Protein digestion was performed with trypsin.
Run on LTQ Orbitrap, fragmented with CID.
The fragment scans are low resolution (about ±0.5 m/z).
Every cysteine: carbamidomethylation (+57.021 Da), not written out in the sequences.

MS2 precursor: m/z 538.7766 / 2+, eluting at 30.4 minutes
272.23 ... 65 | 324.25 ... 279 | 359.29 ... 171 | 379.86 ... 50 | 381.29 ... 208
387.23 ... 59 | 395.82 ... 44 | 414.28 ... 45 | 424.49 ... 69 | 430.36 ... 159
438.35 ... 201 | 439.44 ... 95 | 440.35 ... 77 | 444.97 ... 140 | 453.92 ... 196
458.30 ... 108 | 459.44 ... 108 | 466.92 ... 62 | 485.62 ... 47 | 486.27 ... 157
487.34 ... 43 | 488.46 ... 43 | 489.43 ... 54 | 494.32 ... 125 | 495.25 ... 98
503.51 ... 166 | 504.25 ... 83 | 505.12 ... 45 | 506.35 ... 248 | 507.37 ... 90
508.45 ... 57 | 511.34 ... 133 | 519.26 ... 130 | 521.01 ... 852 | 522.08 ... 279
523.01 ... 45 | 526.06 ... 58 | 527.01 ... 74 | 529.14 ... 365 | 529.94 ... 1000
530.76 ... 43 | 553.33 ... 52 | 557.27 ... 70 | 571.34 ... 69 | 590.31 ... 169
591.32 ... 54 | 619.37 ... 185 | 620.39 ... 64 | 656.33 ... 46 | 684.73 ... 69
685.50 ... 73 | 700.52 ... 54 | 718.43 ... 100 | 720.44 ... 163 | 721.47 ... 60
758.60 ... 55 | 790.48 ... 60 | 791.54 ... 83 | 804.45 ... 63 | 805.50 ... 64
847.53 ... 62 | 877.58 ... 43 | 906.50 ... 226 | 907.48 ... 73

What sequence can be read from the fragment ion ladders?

The precursor appears at m/z 538.7766 with charge 2+; its neutral mass is 1075.539 Da.

From the C-terminus, the y series, with water plus one proton (19.018) as its origin:
y2 272.23: +253.21 = maybe P + R; order not shown
y3 359.29: +87.06 = S
y4 506.35: +147.06 = maybe F, or M(+15.99)
y5 619.37: +113.02 = L/I
y6 720.44: +101.07 = T
y7 791.54: +71.10 = A
y8 906.50: +114.96 = D
Delta (MH+ - last y): 170.05 = maybe A + V, or G + L/I; order not shown

b ladder, read from the N-terminal end, beginning with a proton (1.007):
b(n) 458.30: +457.29 = an open gap
b(n) 571.34: +113.04 = L/I
b(n) 718.43: +147.09 = maybe F, or M(+15.99)
b(n) 805.50: +87.07 = S
From: last b ion; to: whole peptide (MH+ - H2O); difference: 253.04 = maybe P + R; order not shown

Reading, N- to C-terminus: <170.05>DATL<147.09>S<253.21> (unresolved stretches are given as masses). I and L are not distinguished.

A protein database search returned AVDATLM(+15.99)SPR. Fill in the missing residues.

170.05: AV, 170.106 by calculation
147.09: M(+15.99), 147.035 by calculation
253.21: PR, 253.154 by calculation
The whole peptide comes to 1075.533 Da, against 1075.539 measured.

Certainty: 0.99
Ions assigned:
- y2, 272.23
- y3, 359.29
- y8++, 453.92
- b5, 458.30
- y9++, 503.51
- y4, 506.35
- y4 iso1, 507.37
- precursor-H2O++, 529.94
- b6-H2O, 553.33
- b6, 571.34
- y5, 619.37
- y5 iso1, 620.39
- b7, 718.43
- y6, 720.44
- y6 iso1, 721.47
- y7, 791.54
- b8, 805.50
- y8, 906.50
- y8 iso1, 907.48